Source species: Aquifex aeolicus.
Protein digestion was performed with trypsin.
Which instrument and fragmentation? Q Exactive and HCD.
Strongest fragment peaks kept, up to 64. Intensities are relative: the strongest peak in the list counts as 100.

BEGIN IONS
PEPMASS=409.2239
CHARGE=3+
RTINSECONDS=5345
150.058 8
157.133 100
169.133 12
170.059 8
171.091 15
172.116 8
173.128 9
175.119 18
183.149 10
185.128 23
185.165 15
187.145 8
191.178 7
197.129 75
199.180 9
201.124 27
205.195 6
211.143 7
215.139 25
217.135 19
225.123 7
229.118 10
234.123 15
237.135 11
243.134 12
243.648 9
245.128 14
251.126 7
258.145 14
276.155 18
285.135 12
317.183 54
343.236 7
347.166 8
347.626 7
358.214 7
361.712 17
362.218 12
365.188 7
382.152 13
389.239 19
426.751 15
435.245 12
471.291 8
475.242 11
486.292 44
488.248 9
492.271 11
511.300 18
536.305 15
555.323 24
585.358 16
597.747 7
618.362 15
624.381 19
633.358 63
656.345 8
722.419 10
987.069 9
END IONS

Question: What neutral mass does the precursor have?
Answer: Evaluating 3 × (m/z − 1.00728) gives 1224.650 Da.

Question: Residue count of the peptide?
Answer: Length: 10 residues.

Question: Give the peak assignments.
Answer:
486.292	y4
215.139	a2
389.239	y3
276.155	y2
361.712	y6^2
585.358	y5
258.145	y2-18
243.134	b2
435.245	y7^2
492.271	y8^2
722.419	y6
243.648	y4^2
225.123	b2-18

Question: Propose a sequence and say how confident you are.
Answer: EINFHVPLEK - very high, 99%